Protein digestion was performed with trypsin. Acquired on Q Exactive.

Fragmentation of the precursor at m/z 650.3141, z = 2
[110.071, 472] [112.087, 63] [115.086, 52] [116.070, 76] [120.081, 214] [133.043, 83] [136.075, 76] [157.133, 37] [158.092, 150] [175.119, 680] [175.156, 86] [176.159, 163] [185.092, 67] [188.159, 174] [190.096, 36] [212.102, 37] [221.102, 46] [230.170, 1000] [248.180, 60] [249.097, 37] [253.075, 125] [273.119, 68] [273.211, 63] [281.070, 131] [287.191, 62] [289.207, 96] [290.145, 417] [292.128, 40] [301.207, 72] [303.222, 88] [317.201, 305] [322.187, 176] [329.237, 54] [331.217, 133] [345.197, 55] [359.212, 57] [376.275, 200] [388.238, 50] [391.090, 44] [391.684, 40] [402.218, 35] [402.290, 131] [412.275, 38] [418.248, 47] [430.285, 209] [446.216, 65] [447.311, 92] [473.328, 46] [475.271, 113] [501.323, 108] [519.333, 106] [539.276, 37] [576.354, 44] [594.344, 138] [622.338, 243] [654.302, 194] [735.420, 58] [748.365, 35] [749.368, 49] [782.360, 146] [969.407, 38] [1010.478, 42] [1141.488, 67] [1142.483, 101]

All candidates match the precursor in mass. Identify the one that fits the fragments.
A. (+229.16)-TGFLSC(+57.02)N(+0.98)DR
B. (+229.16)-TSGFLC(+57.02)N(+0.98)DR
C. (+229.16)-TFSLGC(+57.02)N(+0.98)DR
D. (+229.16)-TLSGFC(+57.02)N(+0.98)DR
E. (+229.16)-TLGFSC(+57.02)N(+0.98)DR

Answer: B

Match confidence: 99%
Matched peaks: cleaved tag (230.170), y1 (175.119), y2 (290.145), b4 (622.338), F immonium (120.081), y1-NH3 (158.092), a4 (594.344), b1 (331.217), b3 (475.271), a1 (303.222), C(cam) immonium (133.043), y2-NH3 (273.119), R-NH3 immonium (112.087), b5 (735.420), b2 (418.248), int(C(+57.02)N(+0.98)D) (391.090), b7 (1010.478), int(SGF) (292.128), y8 (969.407)